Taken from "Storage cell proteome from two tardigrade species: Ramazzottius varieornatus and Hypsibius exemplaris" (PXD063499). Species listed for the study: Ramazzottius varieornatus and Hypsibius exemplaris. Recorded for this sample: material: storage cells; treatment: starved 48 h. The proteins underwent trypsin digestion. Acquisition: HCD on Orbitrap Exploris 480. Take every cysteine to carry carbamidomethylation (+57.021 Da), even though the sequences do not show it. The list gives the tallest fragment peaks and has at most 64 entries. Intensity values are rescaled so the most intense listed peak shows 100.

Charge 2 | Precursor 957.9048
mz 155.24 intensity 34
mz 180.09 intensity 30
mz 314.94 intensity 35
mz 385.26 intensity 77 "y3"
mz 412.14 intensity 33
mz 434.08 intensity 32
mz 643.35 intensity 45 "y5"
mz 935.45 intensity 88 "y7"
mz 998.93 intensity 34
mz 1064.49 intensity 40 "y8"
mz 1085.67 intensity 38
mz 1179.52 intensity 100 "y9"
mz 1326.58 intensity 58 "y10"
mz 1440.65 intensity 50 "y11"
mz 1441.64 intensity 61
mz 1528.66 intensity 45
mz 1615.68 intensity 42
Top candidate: GAGDSSNFDEYEEEPLR (90%)
Mods: none
Chemical formula: C80H115N21O34
Monoisotopic mass: 1913.7915 Da
Mass error: +1.8 ppm
Matched intensity: 54%
Protein's organism: Hypsibius exemplaris